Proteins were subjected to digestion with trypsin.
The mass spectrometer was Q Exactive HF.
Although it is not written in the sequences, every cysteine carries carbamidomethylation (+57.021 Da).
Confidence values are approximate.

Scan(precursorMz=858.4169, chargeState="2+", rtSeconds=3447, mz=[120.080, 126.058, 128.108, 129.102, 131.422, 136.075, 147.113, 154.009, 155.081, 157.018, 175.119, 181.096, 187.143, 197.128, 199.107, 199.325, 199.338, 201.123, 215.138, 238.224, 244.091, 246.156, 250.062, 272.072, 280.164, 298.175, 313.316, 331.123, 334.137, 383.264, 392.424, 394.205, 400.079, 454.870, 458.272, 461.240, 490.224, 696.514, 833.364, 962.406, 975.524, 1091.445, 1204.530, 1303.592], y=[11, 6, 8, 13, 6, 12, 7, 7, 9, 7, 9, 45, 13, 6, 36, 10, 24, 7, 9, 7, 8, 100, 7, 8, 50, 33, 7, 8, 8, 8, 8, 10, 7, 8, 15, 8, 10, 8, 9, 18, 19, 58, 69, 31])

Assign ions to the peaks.
y2 (246.156); y10 (1204.530); y9 (1091.445); int. PTV-H2O (280.164); int. TP-H2O (181.096); int. TP (199.107); int. PTV (298.175); y11 (1303.592); y8 (962.406); a2 (187.143); y4 (490.224); y1 (175.119); b2 (215.138); y7 (833.364); int. TV (201.123); b2-H2O (197.128)

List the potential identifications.
  ITPTVIEEIDDEN[+0.9840]AR (0.98)